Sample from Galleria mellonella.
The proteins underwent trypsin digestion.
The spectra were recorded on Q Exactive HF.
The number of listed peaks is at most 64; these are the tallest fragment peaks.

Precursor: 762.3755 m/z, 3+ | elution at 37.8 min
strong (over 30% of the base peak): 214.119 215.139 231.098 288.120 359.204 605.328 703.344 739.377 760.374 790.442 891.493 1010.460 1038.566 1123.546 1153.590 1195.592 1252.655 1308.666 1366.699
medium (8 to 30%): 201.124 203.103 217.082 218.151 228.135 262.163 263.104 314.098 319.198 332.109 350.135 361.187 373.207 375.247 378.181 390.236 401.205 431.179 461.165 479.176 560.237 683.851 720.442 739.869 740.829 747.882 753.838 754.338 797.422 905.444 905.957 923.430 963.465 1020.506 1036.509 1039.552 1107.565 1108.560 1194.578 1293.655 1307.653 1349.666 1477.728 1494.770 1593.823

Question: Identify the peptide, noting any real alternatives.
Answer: NVFDSEVQNVDFTK[Carbamidomethyl]SQATAK [fairly high, 90%]

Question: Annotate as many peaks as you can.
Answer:
y2-NH3	201.124
b2	214.119
int(SE)	217.082
y2	218.151
int(VQ)	228.135
int(FD)	263.104
int(DSE-H2O)	314.098
y3	319.198
int(DSE)	332.109
int(FDS)	350.135
b3	361.187
y4-NH3	373.207
y4	390.236
int(DSEV)	431.179
int(FDSE)	479.176
y6	605.328
y12 2+	683.851
y13-NH3 2+	739.377
y13 2+	747.882
y7	790.442
y14 2+	797.422
y8	891.493
y18 2+	1036.509
y9	1038.566
y10	1153.590
y11	1252.655
y12-NH3	1349.666
y12	1366.699
y13-NH3	1477.728
y13	1494.770
y14	1593.823

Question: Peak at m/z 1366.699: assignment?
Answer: That's y12 at m/z 1366.699, in other words the last 12 residues (NVDFTKSQATAK), charge 1+.

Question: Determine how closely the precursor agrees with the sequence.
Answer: Theoretical m/z 762.3730; mass error +3.3 ppm.